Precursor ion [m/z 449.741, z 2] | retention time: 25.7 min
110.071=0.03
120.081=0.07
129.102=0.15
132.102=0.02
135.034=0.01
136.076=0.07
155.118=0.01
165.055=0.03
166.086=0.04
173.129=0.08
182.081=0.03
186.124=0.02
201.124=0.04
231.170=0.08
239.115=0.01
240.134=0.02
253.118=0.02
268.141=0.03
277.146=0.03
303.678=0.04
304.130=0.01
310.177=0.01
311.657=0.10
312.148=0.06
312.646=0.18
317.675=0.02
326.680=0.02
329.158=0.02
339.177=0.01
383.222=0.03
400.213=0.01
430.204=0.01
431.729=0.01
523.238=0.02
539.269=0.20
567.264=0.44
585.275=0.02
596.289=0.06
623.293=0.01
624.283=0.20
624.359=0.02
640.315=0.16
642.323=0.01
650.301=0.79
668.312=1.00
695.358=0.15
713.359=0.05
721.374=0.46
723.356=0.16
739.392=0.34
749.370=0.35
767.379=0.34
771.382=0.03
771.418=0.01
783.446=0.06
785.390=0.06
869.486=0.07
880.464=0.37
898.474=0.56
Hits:
1. DGRTHTVL (99%)
Molecular formula: C37H63N13O13; Monoisotopic mass: 897.4668 Da; Matched intensity: 58%; Bonds covered: 6 of 7; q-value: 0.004; Protein's organism: Homo sapiens
Identified fragments: y1 = 132.102; y2 = 231.170; y7 = 783.446; b3 = 329.158; b4 = 430.204; b5 = 567.264; b6 = 668.312; b7 = 767.379; y7-H2O^2 = 383.222; b6-H2O = 650.301; b7-H2O = 749.370; a5 = 539.269; a6 = 640.315; precursor = 898.474; int. TV-CO = 173.129; int. TV = 201.124; int. TH = 239.115; Imm-H = 110.071

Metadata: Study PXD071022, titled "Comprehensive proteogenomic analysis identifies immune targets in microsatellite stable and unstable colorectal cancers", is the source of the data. Sample species: Homo sapiens. The sample: material: primary tumor tissue (colon); clinical group: colorectal adenocarcinoma; extract: HLA class I peptides (W6/32 immunoprecipitation). Digestion: none; peptides measured without protease treatment. Instrument for these spectra: Orbitrap Ascend.